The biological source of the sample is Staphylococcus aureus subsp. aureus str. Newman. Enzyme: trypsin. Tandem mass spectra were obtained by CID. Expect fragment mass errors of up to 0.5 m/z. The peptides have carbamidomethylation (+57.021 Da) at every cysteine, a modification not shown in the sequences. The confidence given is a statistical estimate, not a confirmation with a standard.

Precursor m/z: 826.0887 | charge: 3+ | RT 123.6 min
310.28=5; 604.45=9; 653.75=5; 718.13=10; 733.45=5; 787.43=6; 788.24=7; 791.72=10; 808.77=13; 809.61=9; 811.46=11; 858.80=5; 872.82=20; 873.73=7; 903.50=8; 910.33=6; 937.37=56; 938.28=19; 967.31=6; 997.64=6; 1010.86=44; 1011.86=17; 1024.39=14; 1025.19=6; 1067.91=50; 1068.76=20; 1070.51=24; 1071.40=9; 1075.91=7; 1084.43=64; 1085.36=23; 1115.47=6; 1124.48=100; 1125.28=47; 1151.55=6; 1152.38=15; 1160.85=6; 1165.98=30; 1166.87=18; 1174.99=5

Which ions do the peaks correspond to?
{"y4": 604.45, "b12^2": 718.13, "y5": 733.45, "y12^2": 787.43, "b15^2": 872.82, "b8": 903.50, "y15^2 or b16^2": 937.37, "b17^2": 1010.86, "b18^2": 1084.43, "y19-18^2": 1151.55, "y19^2": 1160.85, "b19^2": 1165.98}

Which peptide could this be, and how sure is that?
RLGFENGEVFREPLVEFFYK
Estimated probability: 0.90

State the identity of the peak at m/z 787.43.
mz=787.43; ion=y12^2; description=the last 12 residues (VFREPLVEFFYK), charge 2+